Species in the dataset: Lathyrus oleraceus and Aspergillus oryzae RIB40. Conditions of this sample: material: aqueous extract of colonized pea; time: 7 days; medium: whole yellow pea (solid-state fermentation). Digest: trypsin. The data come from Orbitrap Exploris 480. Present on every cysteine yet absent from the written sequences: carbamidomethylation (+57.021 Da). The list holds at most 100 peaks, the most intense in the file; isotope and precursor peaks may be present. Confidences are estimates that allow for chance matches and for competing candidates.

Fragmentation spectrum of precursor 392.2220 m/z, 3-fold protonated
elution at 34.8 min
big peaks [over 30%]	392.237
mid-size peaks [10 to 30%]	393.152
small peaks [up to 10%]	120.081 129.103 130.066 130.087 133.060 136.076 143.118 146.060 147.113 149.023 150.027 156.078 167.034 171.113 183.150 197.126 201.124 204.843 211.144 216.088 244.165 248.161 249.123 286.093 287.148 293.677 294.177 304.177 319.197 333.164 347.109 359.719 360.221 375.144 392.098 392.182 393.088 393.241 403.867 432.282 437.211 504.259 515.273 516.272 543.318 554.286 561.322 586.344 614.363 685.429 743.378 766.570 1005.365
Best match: FRPNVEIATK
Probability: 99%
Molecular formula: C53H87N15O15 | Monoisotopic mass: 1173.6506 Da | Intensity explained: 13% | Cleavages seen: 7 of 9 | Species: Aspergillus oryzae | Precursor neutral mass: 1173.644 Da
Explained peaks: 120.08 Imm-F, 129.10 y1-H2O, 130.09 y1-NH3, 147.11 y1, 248.16 y2, 287.15 b2-NH3, 304.18 b2, 319.20 y3, 432.28 y4, 515.27 b4, 516.27 b4 13C, 543.32 y5-H2O, 561.32 y5, 743.38 b6